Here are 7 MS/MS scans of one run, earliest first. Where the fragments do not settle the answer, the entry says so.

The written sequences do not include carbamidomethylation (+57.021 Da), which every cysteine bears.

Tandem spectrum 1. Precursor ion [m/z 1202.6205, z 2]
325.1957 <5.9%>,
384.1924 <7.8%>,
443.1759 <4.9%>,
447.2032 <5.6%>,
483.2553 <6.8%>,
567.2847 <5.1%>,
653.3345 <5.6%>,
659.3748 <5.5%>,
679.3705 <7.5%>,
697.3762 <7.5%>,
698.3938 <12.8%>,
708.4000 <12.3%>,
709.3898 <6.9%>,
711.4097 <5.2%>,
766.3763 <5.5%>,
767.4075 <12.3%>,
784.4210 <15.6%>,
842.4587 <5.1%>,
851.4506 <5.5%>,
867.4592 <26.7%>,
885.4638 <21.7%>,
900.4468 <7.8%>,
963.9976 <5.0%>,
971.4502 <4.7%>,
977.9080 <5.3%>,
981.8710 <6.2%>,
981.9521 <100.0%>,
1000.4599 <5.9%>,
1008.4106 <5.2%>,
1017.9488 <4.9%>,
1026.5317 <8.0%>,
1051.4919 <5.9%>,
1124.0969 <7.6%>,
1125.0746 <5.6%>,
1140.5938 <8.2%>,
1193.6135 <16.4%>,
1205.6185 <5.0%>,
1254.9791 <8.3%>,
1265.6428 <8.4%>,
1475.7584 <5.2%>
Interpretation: SAPQVTLSTPSAAPAPSPAPAQETK [90%]
Error: -0.7 ppm | Share of listed intensity explained: 33% | Bond coverage: 7 of 24 | Cleavage: one end was not made by the enzyme
Marked peaks:
y12	1193.6135
b4	384.1924
b5	483.2553
b7	697.3762
b8	784.4210
b9	885.4638
b12	1140.5938
b6-NH3	567.2847
b7-H2O	679.3705
b8-NH3	767.4075
b9-H2O	867.4592

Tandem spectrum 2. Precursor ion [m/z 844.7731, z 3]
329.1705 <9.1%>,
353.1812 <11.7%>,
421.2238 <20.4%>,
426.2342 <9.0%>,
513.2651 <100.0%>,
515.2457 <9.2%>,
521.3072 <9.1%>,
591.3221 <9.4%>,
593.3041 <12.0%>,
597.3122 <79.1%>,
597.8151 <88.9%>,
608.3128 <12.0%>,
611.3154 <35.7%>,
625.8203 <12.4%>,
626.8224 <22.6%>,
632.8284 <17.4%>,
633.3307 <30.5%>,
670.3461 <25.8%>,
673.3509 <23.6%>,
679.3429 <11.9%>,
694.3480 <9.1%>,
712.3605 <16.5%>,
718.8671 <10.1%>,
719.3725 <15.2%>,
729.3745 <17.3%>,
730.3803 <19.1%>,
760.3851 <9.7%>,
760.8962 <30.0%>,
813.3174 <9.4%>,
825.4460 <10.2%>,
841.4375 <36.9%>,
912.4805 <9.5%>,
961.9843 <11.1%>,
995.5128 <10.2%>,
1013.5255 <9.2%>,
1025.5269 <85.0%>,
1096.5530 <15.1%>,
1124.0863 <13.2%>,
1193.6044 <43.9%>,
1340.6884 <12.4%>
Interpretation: GASAPQVTLSTPSAAPAPSPAPAQETK [90%]
Error: +4.2 ppm | Share of listed intensity explained: 69% | Bond coverage: 11 of 26 | Cleavage: one end was not made by the enzyme
Marked peaks:
y6	673.3509
y8	841.4375
y8++	421.2238
y10	1025.5269
y10++	513.2651
y11	1096.5530
y12	1193.6044
y12++	597.3122
y13++	632.8284
y16++	760.3851
b7	611.3154
b8	712.3605
b9	825.4460
b10	912.4805
b11	1013.5255
b7-H2O	593.3041
b8-H2O	694.3480
b11-H2O	995.5128
internal-PAPS	353.1812
internal-PQVT	426.2342
y12++ iso1	597.8151

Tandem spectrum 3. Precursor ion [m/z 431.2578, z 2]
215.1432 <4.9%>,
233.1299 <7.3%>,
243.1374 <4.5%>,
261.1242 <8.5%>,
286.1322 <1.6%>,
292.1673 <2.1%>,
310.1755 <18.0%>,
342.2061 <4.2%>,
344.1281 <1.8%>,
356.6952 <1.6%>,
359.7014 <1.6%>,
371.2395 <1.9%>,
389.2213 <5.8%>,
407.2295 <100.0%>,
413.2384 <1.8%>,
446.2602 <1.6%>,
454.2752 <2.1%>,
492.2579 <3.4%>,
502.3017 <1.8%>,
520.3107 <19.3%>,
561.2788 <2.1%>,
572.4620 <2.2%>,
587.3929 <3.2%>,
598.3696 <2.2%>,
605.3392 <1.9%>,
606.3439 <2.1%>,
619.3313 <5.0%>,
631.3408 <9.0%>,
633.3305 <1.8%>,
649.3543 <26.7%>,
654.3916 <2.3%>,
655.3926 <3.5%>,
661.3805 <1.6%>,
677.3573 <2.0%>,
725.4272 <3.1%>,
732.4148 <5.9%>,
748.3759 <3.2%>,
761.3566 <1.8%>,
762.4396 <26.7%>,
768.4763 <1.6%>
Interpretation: LVEIPYK [95%]
Error: +0.3 ppm | Share of listed intensity explained: 65% | Bond coverage: 4 of 6 | Cleavage: one end was not made by the enzyme
Marked peaks:
y2	310.1755
y3	407.2295
y4	520.3107
y5	649.3543
b3	342.2061
y2-H2O	292.1673
y4-H2O	502.3017
y5-H2O	631.3408
internal-PY-CO	233.1299
internal-PY	261.1242

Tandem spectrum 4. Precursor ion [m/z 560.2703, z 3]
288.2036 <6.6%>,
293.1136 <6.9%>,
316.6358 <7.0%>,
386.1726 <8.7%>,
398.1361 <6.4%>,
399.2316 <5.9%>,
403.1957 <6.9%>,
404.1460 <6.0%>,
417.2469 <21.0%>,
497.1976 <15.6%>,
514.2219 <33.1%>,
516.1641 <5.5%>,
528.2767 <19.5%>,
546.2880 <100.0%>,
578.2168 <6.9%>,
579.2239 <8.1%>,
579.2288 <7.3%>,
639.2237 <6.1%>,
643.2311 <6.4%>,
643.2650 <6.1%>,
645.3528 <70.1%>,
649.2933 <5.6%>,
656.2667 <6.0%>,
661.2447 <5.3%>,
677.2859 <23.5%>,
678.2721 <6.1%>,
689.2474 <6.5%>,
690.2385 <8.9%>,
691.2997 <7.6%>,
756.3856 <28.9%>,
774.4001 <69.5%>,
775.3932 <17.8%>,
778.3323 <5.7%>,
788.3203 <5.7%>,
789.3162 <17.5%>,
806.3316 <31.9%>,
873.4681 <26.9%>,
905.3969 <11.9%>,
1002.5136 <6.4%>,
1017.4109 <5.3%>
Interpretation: VN(+0.98)GNQYEVEVEEIR [90%]
Error: +2.7 ppm | Share of listed intensity explained: 80% | Bond coverage: 9 of 13
Marked peaks:
y2	288.2036
y3	417.2469
y4	546.2880
y5	645.3528
y6	774.4001
y7	873.4681
y8	1002.5136
b4	386.1726
b5	514.2219
b6	677.2859
b7	806.3316
b8	905.3969
y3-H2O	399.2316
y4-H2O	528.2767
y6-H2O	756.3856
b5-NH3	497.1976
b7-H2O	788.3203
b7-NH3	789.3162
b9-NH3	1017.4109
a6	649.2933
a7	778.3323
internal-YE	293.1136

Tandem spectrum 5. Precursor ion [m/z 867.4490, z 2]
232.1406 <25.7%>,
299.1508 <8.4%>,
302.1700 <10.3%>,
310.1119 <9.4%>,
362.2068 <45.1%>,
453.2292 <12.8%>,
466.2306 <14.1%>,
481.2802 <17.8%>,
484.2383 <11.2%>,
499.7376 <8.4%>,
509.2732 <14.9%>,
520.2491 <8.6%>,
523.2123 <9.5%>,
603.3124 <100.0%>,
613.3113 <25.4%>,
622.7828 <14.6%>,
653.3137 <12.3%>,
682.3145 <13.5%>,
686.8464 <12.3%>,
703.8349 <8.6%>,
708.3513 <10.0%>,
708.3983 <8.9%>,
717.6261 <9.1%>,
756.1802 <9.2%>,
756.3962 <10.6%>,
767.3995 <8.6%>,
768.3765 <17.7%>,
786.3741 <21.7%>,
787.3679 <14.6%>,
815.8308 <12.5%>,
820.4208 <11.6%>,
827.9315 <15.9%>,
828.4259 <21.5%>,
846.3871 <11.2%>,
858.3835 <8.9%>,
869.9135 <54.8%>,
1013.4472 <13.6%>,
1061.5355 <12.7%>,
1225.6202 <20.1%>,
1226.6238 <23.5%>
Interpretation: VVYFPDVKPENVN(+0.98)GR [75%]; alternatively VVYFPDVKPEN(+0.98)VNGR [5%]
Marked peaks for the leading candidate:
y2	232.1406
y7	786.3741
y11	1225.6202
y11++	613.3113
y12++	686.8464
y13++	768.3765
b3	362.2068
b4	509.2732
b7	820.4208
a4	481.2802
y11 iso1	1226.6238

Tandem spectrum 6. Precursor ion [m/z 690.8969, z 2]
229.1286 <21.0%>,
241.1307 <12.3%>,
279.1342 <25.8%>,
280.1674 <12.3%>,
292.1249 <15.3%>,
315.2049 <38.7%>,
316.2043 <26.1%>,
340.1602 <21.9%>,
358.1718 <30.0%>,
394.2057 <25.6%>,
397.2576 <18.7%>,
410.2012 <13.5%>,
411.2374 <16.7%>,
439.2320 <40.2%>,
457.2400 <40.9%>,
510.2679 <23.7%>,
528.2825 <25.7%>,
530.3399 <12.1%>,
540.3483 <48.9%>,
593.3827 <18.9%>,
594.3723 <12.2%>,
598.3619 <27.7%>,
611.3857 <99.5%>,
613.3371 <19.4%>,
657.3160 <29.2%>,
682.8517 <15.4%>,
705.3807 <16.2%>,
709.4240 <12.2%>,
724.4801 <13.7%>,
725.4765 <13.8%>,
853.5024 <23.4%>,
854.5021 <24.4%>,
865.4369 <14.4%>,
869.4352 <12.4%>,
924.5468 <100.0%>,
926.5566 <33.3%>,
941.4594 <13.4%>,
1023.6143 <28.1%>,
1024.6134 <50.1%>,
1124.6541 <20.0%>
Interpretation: GGAATVAELAPKPAK [99%]
Error: +1.4 ppm | Share of listed intensity explained: 61% | Bond coverage: 9 of 14 | Cleavage: one end was not made by the enzyme
Marked peaks:
y3	315.2049
y5	540.3483
y6	611.3857
y7	724.4801
y8	853.5024
y9	924.5468
y10	1023.6143
y11	1124.6541
y12++	598.3619
b5	358.1718
b6	457.2400
b7	528.2825
b8	657.3160
y6-NH3	594.3723
b5-H2O	340.1602
b6-H2O	439.2320
b7-H2O	510.2679
y8 iso1	854.5021

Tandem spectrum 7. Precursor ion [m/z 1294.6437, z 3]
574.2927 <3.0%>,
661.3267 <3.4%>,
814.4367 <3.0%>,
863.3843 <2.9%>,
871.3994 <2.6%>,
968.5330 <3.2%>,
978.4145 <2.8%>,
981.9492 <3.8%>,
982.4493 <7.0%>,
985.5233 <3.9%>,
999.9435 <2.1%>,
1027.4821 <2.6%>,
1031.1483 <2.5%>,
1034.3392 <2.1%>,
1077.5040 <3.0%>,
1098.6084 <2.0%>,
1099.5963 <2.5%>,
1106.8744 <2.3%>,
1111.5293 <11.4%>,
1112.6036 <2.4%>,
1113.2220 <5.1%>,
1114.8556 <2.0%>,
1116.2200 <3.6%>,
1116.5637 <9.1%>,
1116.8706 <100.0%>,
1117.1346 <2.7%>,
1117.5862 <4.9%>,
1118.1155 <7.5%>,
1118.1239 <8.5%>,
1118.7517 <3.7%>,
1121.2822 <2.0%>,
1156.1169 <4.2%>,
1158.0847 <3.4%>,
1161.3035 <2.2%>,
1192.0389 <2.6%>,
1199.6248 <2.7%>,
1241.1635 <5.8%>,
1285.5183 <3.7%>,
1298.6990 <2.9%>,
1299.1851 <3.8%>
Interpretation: GIAVTAVNSTALADTINSAIEQGISVVCFDSDSPTSNR isolated at M+1 [55%]
Marked peaks:
y5	574.2927
y6	661.3267
y8	863.3843
y9	978.4145
y11	1285.5183
y22++	1192.0389
b11	985.5233
b12	1098.6084

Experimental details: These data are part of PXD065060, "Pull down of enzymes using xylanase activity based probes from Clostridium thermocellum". The sample originates from Acetivibrio thermocellus DSM 2360. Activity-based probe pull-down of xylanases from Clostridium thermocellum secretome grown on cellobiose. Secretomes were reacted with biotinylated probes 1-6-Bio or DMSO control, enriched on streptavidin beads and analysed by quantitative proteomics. Sample conditions: strain: DSM 2360; material: secretome; medium: MTC medium with cellobiose. Protein digestion was performed with trypsin. The peptides were measured on timsTOF HT.